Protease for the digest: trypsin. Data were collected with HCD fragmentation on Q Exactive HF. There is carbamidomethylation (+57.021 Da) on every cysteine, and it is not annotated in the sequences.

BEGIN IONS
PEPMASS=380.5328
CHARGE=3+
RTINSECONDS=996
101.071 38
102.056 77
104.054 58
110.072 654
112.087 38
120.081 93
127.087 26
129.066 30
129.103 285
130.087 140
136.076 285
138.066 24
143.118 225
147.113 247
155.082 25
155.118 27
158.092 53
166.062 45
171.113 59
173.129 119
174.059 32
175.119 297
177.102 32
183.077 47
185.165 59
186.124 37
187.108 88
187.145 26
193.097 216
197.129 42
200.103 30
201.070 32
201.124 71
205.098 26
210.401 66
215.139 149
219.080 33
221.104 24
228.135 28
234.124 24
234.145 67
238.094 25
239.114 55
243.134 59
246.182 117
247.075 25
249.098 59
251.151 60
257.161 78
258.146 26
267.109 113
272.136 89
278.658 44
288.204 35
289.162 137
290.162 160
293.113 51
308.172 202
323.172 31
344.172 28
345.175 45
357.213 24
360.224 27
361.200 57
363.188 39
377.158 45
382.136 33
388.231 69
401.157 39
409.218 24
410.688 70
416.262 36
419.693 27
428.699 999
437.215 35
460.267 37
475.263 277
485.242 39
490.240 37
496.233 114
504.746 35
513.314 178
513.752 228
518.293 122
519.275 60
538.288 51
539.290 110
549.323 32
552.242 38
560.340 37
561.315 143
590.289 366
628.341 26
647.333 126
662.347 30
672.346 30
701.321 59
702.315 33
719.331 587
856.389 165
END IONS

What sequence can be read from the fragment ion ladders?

Precursor m/z 380.5328, charge 3+, neutral mass 1138.577 Da.

y ions: C-terminus first, starting mass water plus a proton (19.018):
y1 175.119: +156.101 = R
y2 289.162: +114.043 = N
y3 388.231: +99.069 = V
y4 475.263: +87.032 = S
y5 590.289: +115.026 = D
y6 719.331: +129.042 = E
y7 856.389: +137.058 = H
MH+ - last y ion: 283.19 = an open gap

Reading, N- to C-terminus: (283.19 Da)HEDSVNR (unresolved stretches are given as masses).

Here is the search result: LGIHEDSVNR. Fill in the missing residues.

LGI accounts for the 283.19 gap (calc. 283.190).
Its calculated mass is 1138.573 Da, and the precursor gives 1138.577.

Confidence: 99%
Fragment ions:
175.119 → y1
289.162 → y2
388.231 → y3
475.263 → y4
590.289 → y5
719.331 → y6
856.389 → y7
428.699 → y7(2+)
485.242 → y8(2+)
513.752 → y9(2+)
171.113 → b2
158.092 → y1-17
272.136 → y2-17
701.321 → y6-18
419.693 → y7-18(2+)
504.746 → y9-18(2+)
143.118 → a2
187.108 → int. SV
239.114 → int. HE-28
249.098 → int. HE-18
251.151 → int. IH
267.109 → int. HE
308.172 → int. GIH
382.136 → int. HED
437.215 → int. GIHE
102.056 → imm. E
110.072 → imm. H
112.087 → imm. R-17